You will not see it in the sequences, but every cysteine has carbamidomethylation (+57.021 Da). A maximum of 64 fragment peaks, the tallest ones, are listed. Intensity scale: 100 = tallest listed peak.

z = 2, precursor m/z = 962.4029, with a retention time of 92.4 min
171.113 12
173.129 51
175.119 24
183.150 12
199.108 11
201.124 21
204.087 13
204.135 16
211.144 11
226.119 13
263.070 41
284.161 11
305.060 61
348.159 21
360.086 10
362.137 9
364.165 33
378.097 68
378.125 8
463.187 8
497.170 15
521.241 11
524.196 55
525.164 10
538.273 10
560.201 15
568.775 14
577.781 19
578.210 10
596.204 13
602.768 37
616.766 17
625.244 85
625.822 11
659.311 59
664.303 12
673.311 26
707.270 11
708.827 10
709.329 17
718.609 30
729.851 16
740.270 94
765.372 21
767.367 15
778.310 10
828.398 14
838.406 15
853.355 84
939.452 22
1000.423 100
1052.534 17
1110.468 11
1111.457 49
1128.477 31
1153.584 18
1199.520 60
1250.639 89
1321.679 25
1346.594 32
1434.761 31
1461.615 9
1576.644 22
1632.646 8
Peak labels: none
Rank 1: unknown

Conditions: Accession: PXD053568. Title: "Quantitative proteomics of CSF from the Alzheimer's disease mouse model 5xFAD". This one is from Mus musculus. Conditions of this sample: material: cerebrospinal fluid. Proteolytic enzyme: trypsin. Acquisition details: instrument Q Exactive HF, fragmentation HCD.